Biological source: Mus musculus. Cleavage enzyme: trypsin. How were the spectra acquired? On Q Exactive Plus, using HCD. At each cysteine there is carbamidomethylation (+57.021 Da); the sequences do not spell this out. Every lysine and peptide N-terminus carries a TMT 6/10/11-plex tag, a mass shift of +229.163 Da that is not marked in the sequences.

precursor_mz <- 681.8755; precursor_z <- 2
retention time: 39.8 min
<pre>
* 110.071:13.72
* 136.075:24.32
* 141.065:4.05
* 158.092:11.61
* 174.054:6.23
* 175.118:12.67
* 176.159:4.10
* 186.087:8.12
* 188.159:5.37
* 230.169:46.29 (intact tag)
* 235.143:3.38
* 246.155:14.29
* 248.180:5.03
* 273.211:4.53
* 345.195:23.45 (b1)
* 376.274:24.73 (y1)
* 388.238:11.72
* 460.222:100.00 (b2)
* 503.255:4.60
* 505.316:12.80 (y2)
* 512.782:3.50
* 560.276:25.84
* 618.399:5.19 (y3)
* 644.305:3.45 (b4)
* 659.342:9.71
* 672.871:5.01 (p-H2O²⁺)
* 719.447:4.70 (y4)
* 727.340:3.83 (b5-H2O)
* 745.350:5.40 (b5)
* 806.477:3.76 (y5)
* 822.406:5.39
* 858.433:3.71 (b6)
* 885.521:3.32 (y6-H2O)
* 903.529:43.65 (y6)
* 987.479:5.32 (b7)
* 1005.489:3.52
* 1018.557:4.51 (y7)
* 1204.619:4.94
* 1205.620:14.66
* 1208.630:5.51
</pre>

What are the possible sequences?
DDPSTIEK
ID confidence: 99%

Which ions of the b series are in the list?
b1, b2, b4, b5, b6 and b7.

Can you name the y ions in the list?
y1, y2, y3, y4, y5, y6 and y7.

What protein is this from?
Cell division control protein 42 homolog (Cdc42, P60766), residues 121 to 128.

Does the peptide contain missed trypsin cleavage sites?
No missed sites.